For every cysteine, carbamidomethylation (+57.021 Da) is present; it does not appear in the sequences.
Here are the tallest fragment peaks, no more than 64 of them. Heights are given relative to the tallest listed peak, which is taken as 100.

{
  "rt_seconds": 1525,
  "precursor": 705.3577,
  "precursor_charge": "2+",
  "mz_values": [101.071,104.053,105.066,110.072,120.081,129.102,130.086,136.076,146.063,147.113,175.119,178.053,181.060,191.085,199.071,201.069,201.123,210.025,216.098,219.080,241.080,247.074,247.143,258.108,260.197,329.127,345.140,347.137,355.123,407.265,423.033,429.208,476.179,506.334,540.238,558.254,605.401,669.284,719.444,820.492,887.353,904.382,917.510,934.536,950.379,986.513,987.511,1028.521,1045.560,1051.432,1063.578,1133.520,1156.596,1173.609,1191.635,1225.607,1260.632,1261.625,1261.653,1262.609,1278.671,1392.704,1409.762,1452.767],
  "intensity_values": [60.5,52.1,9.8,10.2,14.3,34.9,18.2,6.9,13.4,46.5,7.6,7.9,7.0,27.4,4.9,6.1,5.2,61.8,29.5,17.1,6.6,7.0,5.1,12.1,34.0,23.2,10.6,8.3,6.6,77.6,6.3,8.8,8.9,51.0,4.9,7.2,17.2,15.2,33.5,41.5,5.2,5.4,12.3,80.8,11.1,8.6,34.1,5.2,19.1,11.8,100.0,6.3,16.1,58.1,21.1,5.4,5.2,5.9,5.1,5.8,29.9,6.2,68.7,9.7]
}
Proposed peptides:
1) MSQENTNVVFLK	0.99
Monoisotopic mass: 1408.7021 Da | Precursor mass error: -0.9 ppm | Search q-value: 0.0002 | Precursor neutral mass: 1408.701 Da | Order taken from the database: none
Marked peaks: 1063.578 -> y9, 934.536 -> y8, 407.265 -> y3, 101.071 -> Imm-Q, 104.053 -> Imm-M, 506.334 -> y4, 147.113 -> y1, 820.492 -> y7, 129.102 -> y1-H2O, 260.197 -> y2, 719.444 -> y6, 1278.671 -> y11, 216.098 -> internal-SQ, 191.085 -> a2, 329.127 -> b3-H2O, 1191.635 -> y10, 1045.560 -> y9-H2O, 130.086 -> y1-NH3, 605.401 -> y5, 219.080 -> b2, 120.081 -> Imm-F, 917.510 -> y8-NH3, 258.108 -> internal-QE, 345.140 -> internal-SQE, 476.179 -> b4, 429.208 -> internal-NTNV, 347.137 -> b3, 201.069 -> b2-H2O, 904.382 -> b8, 887.353 -> b8-NH3, 247.143 -> internal-VF

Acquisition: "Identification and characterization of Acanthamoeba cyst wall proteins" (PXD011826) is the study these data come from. organism=Acanthamoeba castellanii str. Neff. Experimental condition: strain: Neff; material: purified mature cyst walls. The protease here was trypsin.